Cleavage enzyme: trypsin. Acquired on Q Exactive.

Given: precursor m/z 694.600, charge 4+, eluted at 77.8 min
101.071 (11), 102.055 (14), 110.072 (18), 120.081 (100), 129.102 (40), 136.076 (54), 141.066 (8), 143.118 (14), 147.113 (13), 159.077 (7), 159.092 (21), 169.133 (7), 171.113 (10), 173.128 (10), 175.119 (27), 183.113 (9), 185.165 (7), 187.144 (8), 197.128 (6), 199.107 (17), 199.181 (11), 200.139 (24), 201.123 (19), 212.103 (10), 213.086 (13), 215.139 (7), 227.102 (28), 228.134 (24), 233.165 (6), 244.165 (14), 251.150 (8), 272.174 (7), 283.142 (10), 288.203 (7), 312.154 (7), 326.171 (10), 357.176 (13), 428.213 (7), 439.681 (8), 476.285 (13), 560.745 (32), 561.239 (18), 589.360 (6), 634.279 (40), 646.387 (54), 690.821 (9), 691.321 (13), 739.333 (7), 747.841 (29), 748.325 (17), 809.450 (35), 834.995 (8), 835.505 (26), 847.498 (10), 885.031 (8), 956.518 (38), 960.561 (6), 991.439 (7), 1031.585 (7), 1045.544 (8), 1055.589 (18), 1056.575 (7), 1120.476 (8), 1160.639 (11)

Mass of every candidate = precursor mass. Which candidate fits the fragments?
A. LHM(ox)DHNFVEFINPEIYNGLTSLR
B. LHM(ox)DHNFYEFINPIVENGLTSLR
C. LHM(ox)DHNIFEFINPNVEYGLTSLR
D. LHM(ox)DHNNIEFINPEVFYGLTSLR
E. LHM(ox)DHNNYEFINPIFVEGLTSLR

D, peptide LHM(ox)DHNNIEFINPEVFYGLTSLR.

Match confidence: high, 90%
Ion assignments:
102.055	imm(E)
110.072	imm(H)
120.081	imm(F)
136.076	imm(Y)
143.118	int GL-CO
171.113	int GL
173.128	int SL-CO
175.119	y(1)
183.113	int SL-H2O
187.144	int LT-CO
197.128	int LT-H2O
199.107	int PE-CO
200.139	int NI-CO
201.123	int SL
212.103	int NP
215.139	int LT
227.102	int PE
228.134	int NI
251.150	b(2)
288.203	y(2)
326.171	int PEV
357.176	int NIE
439.681	b(7)++
476.285	y(4)
560.745	b(9)++
589.360	y(5)
634.279	b(10)++
646.387	y(6)
690.821	b(11)++
691.321	b(11)++ 13C
739.333	b(12)-NH3++
747.841	b(12)++
809.450	y(7)
956.518	y(8)
991.439	b(8)
1055.589	y(9)
1120.476	b(9)